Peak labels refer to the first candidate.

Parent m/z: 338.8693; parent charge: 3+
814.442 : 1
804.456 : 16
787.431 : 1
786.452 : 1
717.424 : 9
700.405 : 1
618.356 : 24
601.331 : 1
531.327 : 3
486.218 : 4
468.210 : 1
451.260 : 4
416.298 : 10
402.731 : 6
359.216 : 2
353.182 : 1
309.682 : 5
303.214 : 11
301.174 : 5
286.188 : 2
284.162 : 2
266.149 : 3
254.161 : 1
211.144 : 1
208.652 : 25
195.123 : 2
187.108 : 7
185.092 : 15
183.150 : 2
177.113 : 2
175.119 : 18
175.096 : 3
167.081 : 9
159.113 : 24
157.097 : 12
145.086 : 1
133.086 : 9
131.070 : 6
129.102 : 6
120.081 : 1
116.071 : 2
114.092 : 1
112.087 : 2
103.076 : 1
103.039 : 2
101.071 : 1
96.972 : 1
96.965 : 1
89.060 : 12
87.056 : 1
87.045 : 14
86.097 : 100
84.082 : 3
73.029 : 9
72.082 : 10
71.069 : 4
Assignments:
* 86.097 = L/I immonium
* 208.652 = y3^2
* 159.113 = SV-CO internal
* 618.356 = y5
* 175.119 = y1
* 804.456 = y7
* 185.092 = PS internal
* 157.097 = PS-CO internal
* 303.214 = y2
* 72.082 = V immonium
* 416.298 = y3
* 167.081 = PS-H2O internal
* 717.424 = y6
* 187.108 = SV internal
* 402.731 = y7^2
* 301.174 = y8^3
* 309.682 = y5^2
* 486.218 = PSVSD internal
* 451.260 = y8^2
* 531.327 = y4
* 266.149 = PSV-H2O internal
* 84.082 = K-NH3 immonium
* 286.188 = y2-NH3
* 183.150 = a2
* 359.216 = y6^2
* 284.162 = PSV internal
* 112.087 = R-NH3 immonium
* 211.144 = b2
* 601.331 = y5-NH3
* 786.452 = y7-H2O
* 787.431 = y7-NH3
* 700.405 = y6-NH3
First choice: IPSVSDLKR
Estimated confidence: 99%
Modified residues: none; Molecular formula: C44H79N13O14; Precursor mass error: -0.9 ppm; Explained intensity: 80%; Bonds covered: 8 of 8; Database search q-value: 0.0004; Protein: Elongation factor G, mitochondrial (Gfm1, Q8K0D5); Residues: 274-282; Organism: Mus musculus; Neutral mass: 1013.586 Da

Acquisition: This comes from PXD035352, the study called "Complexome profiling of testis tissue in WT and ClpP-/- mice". Species: Mus musculus. Experimental condition: run type: fraction series; material: testis mitochondria; genotype: ClpP knockout; extract: digitonin-solubilised mitochondrial complexes, blue native gel slice. The enzyme used for digestion was trypsin. Fragmentation by HCD; spectra measured on Q Exactive.